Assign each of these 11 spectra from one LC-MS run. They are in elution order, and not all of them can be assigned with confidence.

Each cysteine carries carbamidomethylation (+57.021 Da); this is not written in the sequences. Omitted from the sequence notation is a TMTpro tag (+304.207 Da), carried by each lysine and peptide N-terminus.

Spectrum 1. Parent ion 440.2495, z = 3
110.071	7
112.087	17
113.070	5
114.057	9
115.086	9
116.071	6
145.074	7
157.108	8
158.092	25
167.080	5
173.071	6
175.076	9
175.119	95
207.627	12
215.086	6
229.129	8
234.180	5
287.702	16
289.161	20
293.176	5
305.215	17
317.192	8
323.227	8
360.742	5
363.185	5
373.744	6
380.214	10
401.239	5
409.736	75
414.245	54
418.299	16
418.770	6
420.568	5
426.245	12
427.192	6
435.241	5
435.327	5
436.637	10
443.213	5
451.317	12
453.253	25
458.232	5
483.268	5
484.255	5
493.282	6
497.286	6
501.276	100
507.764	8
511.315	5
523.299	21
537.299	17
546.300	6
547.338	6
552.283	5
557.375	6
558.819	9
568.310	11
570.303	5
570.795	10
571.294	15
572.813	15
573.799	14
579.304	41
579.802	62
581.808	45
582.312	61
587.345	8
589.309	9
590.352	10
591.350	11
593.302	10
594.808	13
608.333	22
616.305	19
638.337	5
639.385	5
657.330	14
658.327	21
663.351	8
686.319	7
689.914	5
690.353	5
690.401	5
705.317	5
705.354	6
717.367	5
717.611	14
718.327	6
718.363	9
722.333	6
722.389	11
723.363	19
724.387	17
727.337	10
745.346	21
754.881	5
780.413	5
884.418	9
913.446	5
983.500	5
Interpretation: LREDSPAAR (99%)
Chemical formula: C49[13C]7H96N16[15N]2O18; Protein match: Periaxin (PRX, Q9BXM0); Precursor neutral mass: 1317.727 Da
Peak identities: 112.087 is imm R-NH3, 157.108 is y1-H2O, 158.092 is y1-NH3, 175.119 is y1, 207.627 is y4++, 229.129 is y2-NH3, 287.702 is b2++, 305.215 is intact tag, 317.192 is y3, 409.736 is b4++, 414.245 is y4, 418.299 is b1, 453.253 is b5++, 483.268 is y5-H2O, 484.255 is y5-NH3, 501.276 is y5, 537.299 is b7++, 557.375 is b2-NH3, 572.813 is b8++, 616.305 is y6, 727.337 is y7-H2O, 745.346 is y7, 884.418 is y8-NH3

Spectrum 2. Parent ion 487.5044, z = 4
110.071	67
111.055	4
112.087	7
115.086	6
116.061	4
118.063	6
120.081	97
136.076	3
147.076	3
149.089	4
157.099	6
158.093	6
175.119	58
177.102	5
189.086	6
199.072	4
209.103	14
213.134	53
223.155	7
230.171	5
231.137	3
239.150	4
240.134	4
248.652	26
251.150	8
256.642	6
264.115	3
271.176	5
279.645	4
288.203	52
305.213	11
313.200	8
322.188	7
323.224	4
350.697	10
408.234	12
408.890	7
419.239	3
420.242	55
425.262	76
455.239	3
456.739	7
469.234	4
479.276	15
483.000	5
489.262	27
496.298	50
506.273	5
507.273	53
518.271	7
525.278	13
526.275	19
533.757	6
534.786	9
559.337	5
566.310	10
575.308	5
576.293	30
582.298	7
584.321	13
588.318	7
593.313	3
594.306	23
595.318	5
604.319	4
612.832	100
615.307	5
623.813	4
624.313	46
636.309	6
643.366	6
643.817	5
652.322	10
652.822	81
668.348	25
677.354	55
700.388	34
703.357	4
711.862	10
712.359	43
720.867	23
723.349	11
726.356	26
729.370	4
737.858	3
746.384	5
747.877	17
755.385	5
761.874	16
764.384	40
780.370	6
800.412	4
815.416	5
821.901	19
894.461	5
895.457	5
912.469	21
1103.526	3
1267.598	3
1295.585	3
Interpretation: DSSEGVRPDGFAHIR (99%)
Chemical formula: C77[13C]7H132N24[15N]2O27; Protein match: Collagen alpha-3(VI) chain (COL6A3, P12111); Precursor neutral mass: 1945.988 Da
Peak identities: 110.071 is imm H, 112.087 is imm R-NH3, 120.081 is imm F, 157.099 is int GV, 158.093 is y1-NH3, 175.119 is y1, 209.103 is int AH, 213.134 is y3++, 223.155 is int HI-CO, 248.652 is y4++, 251.150 is int HI, 271.176 is y2-NH3, 288.203 is y2, 305.213 is intact tag, 313.200 is int GVR, 322.188 is y5++, 350.697 is y6++, 408.234 is y3-NH3, 408.890 is y11+++, 420.242 is b1, 425.262 is y3, 456.739 is y8++, 479.276 is a2, 483.000 is parent-H2O++++, 489.262 is b2-H2O, 496.298 is y4, 507.273 is b2, 518.271 is b7++, 526.275 is y9-NH3++, 534.786 is y9++, 566.310 is a3, 576.293 is b3-H2O, 584.321 is y10++, 594.306 is b3, 604.319 is y11-NH3++, 612.832 is y11++, 615.307 is b9-H2O++, 624.313 is b9++, 643.366 is y5, 643.817 is b10-H2O++, 652.822 is b10++, 668.348 is y12-H2O++, 677.354 is y12++, 700.388 is y6, 711.862 is y13-H2O++, 712.359 is y13-NH3++, 720.867 is y13++, 723.349 is b4, 726.356 is b11++, 755.385 is y14-H2O++, 761.874 is b12++, 764.384 is y14++, 780.370 is b5, 815.416 is y7, 894.461 is y8-H2O, 895.457 is y8-H2O isotope, 912.469 is y8

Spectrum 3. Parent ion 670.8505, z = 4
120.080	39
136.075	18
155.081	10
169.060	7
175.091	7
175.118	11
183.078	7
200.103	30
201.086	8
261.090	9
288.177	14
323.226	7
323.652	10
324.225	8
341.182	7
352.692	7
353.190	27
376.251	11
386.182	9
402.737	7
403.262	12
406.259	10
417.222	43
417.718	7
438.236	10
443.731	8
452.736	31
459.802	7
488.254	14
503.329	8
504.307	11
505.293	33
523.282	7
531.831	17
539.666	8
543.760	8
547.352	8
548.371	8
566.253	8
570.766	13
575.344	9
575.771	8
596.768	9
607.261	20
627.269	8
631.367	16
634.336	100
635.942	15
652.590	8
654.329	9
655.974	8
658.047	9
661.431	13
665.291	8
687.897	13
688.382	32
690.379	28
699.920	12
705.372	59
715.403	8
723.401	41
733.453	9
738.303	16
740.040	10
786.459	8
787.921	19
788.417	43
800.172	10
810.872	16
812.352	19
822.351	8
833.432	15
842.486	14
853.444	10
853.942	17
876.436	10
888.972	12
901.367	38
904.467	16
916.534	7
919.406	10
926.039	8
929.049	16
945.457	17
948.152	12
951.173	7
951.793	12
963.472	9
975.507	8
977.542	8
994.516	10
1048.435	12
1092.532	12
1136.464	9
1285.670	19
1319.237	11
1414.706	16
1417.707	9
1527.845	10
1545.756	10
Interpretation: EAEAQAAMEANS(-18.01)EGSLTRPK (50%); EAEAQAAMEANSE(-18.01)GSLTRPK (35%)
The doubt is over which residue is modified.
Protein match: Complexin-1 (CPLX1, O14810); Precursor neutral mass: 2679.373 Da
Peak identities under the best match: 403.262 is y4++, 406.259 is a1, 459.802 is y5++, 503.329 is y6++, 505.293 is b2, 531.831 is y7++, 548.371 is y2, 634.336 is b3, 687.897 is y10++, 705.372 is b4, 723.401 is y11++, 787.921 is y12++, 833.432 is b5, 853.444 is y13++, 853.942 is y13++ isotope, 888.972 is y14++, 904.467 is b6, 975.507 is b7

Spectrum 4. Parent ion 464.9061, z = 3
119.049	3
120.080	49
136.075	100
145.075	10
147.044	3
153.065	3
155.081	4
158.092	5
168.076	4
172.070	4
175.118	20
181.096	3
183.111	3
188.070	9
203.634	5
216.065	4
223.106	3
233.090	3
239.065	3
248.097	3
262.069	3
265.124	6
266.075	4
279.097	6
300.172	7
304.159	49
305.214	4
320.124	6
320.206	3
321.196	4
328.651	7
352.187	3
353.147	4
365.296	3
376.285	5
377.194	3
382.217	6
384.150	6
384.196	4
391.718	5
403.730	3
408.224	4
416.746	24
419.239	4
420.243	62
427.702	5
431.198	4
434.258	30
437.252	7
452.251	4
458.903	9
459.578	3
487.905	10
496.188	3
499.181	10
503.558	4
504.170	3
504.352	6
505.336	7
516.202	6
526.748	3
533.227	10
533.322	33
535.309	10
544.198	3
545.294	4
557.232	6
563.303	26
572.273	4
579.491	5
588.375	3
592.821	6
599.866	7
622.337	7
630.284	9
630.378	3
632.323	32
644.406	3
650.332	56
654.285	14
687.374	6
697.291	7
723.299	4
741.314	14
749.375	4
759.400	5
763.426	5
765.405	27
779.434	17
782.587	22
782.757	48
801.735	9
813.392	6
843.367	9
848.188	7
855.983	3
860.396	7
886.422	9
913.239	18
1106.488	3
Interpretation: DIFT(-18.01)PNDER (90%)
Chemical formula: C55[13C]7H94N14[15N]2O20; Protein match: Exocyst complex component 1 (EXOC1, Q9NV70); Precursor neutral mass: 1391.696 Da
Peak identities: 120.080 is imm F, 158.092 is y1-NH3, 175.118 is y1, 304.159 is y2, 305.214 is intact tag, 420.243 is b1, 458.903 is parent-H2O+++, 516.202 is y4-NH3, 533.227 is y4, 533.322 is b2, 630.284 is y5, 763.426 is b4, 843.367 is y7-NH3

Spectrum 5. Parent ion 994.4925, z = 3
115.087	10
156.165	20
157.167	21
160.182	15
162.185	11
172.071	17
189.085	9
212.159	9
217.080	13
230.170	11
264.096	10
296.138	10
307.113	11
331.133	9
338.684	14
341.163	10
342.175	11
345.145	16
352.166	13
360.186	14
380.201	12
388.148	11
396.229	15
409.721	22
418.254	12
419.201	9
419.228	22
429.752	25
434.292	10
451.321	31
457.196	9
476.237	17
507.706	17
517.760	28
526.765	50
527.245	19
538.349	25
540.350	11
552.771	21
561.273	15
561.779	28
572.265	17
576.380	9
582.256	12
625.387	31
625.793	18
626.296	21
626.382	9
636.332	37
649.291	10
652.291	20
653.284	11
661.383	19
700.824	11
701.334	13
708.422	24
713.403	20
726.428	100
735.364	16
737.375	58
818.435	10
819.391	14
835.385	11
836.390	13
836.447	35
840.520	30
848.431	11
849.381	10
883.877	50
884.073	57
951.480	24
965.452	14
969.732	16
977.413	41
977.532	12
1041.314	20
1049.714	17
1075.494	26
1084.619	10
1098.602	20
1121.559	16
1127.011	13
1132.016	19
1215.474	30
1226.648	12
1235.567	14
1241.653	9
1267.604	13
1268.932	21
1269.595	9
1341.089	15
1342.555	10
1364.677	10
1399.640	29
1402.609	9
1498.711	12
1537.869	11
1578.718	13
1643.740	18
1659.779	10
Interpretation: MAETVDTSEMVNGATEQ(+0.98)RTSSK (75%); MAETVDTSEMVN(+0.98)GATEQRTSSK (15%)
Protein match: Spectrin beta chain, non-erythrocytic 1 (SPTBN1, Q01082); Precursor neutral mass: 2980.456 Da
Peak identities under the best match: 342.175 is int VNGA, 434.292 is y1-NH3, 451.321 is y1, 538.349 is y2, 625.387 is y3, 636.332 is b3, 708.422 is y4-H2O, 726.428 is y4, 737.375 is b4, 818.435 is b5-H2O, 836.447 is b5, 848.431 is y13-H2O++, 951.480 is b6, 1121.559 is b8-H2O, 1241.653 is y8, 1399.640 is b10, 1498.711 is b11

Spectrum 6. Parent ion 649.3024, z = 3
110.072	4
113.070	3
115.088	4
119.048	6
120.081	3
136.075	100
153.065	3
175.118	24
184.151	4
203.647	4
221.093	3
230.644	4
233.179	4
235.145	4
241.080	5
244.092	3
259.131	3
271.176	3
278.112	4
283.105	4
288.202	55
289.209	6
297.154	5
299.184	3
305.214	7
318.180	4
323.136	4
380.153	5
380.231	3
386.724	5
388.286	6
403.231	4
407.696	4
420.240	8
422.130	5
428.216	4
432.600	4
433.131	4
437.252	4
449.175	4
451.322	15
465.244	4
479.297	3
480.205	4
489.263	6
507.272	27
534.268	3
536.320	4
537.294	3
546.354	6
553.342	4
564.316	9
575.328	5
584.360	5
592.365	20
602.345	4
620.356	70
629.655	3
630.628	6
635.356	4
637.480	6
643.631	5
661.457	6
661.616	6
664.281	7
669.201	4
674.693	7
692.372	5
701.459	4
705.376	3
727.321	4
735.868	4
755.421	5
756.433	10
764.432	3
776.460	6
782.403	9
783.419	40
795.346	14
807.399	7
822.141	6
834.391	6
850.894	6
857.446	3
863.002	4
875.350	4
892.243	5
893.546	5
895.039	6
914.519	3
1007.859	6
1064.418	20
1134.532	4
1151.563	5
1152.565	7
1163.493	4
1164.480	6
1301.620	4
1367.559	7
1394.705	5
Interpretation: DSLYVDGD(-18.01)CTMDIR (55%); DSLYVD(-18.01)GDCTMDIR (35%)
The doubt is over which residue is modified.
Protein match: Profilin-2 (PFN2, P35080); Precursor neutral mass: 1944.885 Da
Peak identities under the best match: 136.075 is imm Y, 175.118 is y1, 271.176 is y2-NH3, 288.202 is y2, 305.214 is intact tag, 403.231 is y3, 420.240 is b1, 489.263 is b2-H2O, 507.272 is b2, 534.268 is y4, 592.365 is a3, 602.345 is b3-H2O, 620.356 is b3, 643.631 is parent-NH3+++, 755.421 is a4, 783.419 is b4, 795.346 is y6, 1064.418 is y9

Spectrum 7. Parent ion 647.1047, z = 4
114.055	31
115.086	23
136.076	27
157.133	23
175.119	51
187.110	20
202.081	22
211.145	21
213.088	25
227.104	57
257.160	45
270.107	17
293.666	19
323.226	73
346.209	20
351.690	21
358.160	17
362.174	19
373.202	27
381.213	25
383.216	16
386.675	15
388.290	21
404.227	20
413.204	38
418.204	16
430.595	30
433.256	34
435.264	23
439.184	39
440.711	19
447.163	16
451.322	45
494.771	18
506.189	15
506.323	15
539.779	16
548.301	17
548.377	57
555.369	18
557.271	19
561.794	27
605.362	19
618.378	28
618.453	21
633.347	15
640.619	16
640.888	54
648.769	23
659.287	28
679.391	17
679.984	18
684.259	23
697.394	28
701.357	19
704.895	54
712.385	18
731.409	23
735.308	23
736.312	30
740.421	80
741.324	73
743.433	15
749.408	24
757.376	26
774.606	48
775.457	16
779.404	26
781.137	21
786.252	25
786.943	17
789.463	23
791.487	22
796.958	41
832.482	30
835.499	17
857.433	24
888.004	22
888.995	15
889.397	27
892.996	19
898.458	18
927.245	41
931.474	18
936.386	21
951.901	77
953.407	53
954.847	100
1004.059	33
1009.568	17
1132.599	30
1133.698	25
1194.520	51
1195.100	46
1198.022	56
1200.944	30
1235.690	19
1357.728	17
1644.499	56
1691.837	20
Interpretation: EN(+0.98)SREALAEAALESPRPALVR as its M+1 isotope (40%); ENSREALAEAALESPRPALVR as its M+2 isotope (5%)
The extra dalton could be deamidation or an isotope peak.
Precursor neutral mass: 2584.390 Da (M+1 peak)
Peak identities under the best match: 175.119 is y1, 257.160 is y2-NH3, 555.369 is y5, 679.391 is y19+++, 704.895 is y13++, 731.409 is y14-H2O++, 740.421 is y14++, 791.487 is y7-NH3, 796.958 is y15++, 832.482 is y16++, 888.004 is y17-H2O++, 1009.568 is y19-H2O++

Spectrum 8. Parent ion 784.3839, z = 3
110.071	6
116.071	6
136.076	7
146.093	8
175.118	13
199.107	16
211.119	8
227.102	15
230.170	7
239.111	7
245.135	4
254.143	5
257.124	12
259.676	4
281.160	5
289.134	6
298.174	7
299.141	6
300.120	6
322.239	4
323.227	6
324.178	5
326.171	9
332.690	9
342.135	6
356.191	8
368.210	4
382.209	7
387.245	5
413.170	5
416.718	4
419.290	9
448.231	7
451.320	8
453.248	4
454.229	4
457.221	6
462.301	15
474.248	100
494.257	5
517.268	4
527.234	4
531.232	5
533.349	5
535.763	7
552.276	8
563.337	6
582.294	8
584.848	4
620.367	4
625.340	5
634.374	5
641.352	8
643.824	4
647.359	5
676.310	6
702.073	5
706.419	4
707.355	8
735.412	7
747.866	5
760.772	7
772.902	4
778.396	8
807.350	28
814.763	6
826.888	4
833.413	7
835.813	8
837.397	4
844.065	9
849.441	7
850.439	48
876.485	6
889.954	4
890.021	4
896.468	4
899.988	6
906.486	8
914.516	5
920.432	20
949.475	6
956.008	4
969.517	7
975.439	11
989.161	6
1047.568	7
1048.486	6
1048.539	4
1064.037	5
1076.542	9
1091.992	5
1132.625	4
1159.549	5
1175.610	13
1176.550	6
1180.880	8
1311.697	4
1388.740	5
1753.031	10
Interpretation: R(+0.98)AMADPEVQQIMSDPAMR (90%)
Chemical formula: C91[13C]7H164N26[15N]2O32S3; Protein match: Stress-induced-phosphoprotein 1 (STIP1, P31948); Precursor neutral mass: 2350.130 Da
Peak identities: 175.118 is y1, 199.107 is int PE-CO, 227.102 is int PE, 257.124 is int QQ, 289.134 is y2-NH3, 300.120 is int SDP, 324.178 is b3-NH3++, 326.171 is int PEV, 332.690 is b3++, 356.191 is int VQQ, 368.210 is b4++, 416.718 is b5-H2O++, 454.229 is int PEVQ, 457.221 is y4-NH3, 462.301 is b1, 474.248 is y4, 643.824 is b9-NH3++, 647.359 is b3-NH3, 676.310 is y6, 707.355 is b10-H2O++, 735.412 is b4, 772.902 is b11++, 778.396 is parent-H2O+++, 807.350 is y7, 833.413 is b5-NH3, 850.439 is b5, 920.432 is y8, 1048.486 is y9, 1048.539 is a7, 1076.542 is b7, 1175.610 is b8, 1176.550 is y10

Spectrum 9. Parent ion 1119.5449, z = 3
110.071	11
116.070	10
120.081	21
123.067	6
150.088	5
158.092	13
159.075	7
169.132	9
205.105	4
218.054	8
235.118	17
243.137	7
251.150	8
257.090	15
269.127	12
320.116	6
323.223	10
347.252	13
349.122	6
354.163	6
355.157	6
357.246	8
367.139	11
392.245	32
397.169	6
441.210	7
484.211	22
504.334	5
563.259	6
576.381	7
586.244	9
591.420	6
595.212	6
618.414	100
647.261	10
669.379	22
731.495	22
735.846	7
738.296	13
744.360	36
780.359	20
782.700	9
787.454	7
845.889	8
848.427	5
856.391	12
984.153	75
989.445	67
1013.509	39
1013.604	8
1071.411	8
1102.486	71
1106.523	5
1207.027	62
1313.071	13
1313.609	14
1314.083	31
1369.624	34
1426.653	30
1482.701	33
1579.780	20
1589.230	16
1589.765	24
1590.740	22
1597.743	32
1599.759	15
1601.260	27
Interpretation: SLILPDSSFDGTESDRPEGAEYINPGER as its M+1 isotope (60%)
Precursor neutral mass: 3355.613 Da (M+1 peak)
Peak identities: 120.081 is imm F, 158.092 is y1-NH3, 269.127 is int NPG, 392.245 is b1, 441.210 is y4-NH3, 618.414 is b3, 731.495 is b4, 735.846 is y13-NH3++, 744.360 is y13++, 848.427 is y7, 1207.027 is y22++, 1313.071 is y24++, 1313.609 is y12-H2O, 1369.624 is y25++, 1482.701 is y27++

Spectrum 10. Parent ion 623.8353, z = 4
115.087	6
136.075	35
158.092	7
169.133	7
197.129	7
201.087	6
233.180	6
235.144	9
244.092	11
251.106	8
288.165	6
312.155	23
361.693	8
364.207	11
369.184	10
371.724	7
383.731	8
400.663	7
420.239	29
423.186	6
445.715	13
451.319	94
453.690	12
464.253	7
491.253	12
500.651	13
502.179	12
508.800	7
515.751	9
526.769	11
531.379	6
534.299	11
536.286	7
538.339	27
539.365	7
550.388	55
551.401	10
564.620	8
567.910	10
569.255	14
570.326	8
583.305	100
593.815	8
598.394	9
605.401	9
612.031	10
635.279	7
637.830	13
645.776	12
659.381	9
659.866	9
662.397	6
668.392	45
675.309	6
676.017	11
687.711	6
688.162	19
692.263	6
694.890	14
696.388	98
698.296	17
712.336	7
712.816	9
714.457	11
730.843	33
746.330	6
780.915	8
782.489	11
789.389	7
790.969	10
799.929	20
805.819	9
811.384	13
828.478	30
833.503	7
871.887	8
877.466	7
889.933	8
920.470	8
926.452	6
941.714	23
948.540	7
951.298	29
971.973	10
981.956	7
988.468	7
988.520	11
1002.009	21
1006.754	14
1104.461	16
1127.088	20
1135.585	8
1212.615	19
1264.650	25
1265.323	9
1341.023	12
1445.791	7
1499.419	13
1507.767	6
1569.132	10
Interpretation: DYIPVDQ(+0.98)EELRDYVK as its M+1 isotope (70%); DYIPVDQEELRDYVK as its M+2 isotope (20%)
The extra dalton could be deamidation or an isotope peak.
Protein match: Cytoplasmic dynein 1 heavy chain 1 (DYNC1H1, Q14204); Precursor neutral mass: 2491.312 Da (M+1 peak)
Peak identities under the best match: 136.075 is imm Y, 312.155 is int PVD, 420.239 is b1, 451.319 is y1, 550.388 is y2, 583.305 is b2, 668.392 is a3, 696.388 is b3, 828.478 is y4, 889.933 is b12++

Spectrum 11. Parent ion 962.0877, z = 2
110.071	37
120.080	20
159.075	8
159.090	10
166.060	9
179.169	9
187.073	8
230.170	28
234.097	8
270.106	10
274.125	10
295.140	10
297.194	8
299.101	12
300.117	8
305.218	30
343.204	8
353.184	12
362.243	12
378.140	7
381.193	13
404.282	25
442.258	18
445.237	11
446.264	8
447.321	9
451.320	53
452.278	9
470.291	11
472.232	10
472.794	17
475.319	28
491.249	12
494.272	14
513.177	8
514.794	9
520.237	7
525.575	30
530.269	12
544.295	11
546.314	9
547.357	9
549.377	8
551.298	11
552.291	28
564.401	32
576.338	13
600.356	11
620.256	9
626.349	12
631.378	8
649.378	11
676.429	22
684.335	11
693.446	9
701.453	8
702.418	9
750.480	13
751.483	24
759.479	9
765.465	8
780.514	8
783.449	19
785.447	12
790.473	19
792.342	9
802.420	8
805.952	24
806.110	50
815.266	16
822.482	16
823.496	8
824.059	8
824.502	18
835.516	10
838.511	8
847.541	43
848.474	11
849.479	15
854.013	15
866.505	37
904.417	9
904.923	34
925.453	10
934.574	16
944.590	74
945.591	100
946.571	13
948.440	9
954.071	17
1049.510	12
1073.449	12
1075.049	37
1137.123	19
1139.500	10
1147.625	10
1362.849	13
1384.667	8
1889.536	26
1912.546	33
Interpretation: GISRFIPPWLK as its M+1 isotope (90%)
Chemical formula: C81[13C]14H150N18[15N]4O19; Protein match: Band 4.1-like protein 2 (EPB41L2, O43491); Precursor neutral mass: 1922.161 Da (M+1 peak)
Peak identities: 120.080 is imm F, 159.090 is imm W, 362.243 is b1, 447.321 is a2, 451.320 is y1, 472.794 is y5++, 475.319 is b2, 564.401 is y2, 750.480 is y3, 751.483 is y3 isotope, 847.541 is y4, 944.590 is y5, 945.591 is y5 isotope

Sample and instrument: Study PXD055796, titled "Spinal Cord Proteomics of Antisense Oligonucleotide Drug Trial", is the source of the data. organism=Homo sapiens. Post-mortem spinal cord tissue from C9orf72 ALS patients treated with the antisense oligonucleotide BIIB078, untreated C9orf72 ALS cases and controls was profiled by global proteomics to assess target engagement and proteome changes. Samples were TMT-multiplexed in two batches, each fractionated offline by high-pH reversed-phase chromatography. Sample details: run type: fraction series; material: spinal cord tissue; extract: high-pH reversed-phase peptide fraction; fraction: 54. Digestion enzyme: trypsin. Tandem mass spectra were obtained on Orbitrap Astral by means of HCD fragmentation.